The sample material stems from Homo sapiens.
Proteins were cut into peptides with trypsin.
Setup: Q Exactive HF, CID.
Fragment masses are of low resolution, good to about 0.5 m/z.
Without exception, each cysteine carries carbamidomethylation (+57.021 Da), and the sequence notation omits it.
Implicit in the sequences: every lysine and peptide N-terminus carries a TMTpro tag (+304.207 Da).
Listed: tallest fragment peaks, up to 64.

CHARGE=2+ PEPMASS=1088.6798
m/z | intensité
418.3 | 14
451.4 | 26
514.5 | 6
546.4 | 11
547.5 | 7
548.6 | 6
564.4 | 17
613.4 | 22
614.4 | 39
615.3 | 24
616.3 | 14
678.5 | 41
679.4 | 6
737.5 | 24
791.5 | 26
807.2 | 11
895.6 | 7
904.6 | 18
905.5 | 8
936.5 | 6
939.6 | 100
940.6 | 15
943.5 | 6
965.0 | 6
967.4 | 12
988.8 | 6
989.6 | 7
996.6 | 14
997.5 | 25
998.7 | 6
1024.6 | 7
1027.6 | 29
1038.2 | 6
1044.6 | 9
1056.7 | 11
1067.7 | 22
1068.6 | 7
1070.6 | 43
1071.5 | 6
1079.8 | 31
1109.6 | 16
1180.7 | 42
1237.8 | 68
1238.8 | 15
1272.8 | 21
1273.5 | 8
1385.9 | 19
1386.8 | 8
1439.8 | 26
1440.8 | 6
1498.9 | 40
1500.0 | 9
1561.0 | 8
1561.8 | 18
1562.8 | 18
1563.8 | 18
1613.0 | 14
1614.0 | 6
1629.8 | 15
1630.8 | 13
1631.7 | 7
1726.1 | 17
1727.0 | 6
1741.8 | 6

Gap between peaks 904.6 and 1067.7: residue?
For a gap of 163.1, the match is tyrosine (Y), with residue mass 163.1.

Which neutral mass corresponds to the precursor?
That works out to 2175.345 Da: (m/z − 1.00728) × 2.

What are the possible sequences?
#1 KSDGIYIINLK (0.99)

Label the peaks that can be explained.
- 451.4: y1
- 564.4: y2
- 678.5: y3
- 791.5: y4
- 904.6: y5
- 1067.7: y6
- 1180.7: y7
- 1237.8: y8
- 1439.8: y10
- 737.5: b1
- 939.6: b3
- 996.6: b4
- 1109.6: b5
- 1272.8: b6
- 1385.9: b7
- 1498.9: b8
- 1613.0: b9
- 807.2: b9^2+
- 1726.1: b10
- 546.4: y2-H2O
- 1079.8: parent-H2O^2+
- 679.4: y3 isotope
- 905.5: y5 isotope
- 940.6: b3 isotope
- 1068.6: y6 isotope
- 1238.8: y8 isotope
- 1386.8: b7 isotope
- 1440.8: y10 isotope
- 1500.0: b8 isotope
- 1614.0: b9 isotope
- 1727.0: b10 isotope

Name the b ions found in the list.
b1, b3, b4, b5, b6, b7, b8, b9 and b10.

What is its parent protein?
Small ribosomal subunit protein uS2B (RPSA2, A0A8I5KQE6), residues 42 to 52; number of other genes with the same peptide: 1.

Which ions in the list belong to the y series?
y1, y2, y3, y4, y5, y6, y7, y8 and y10.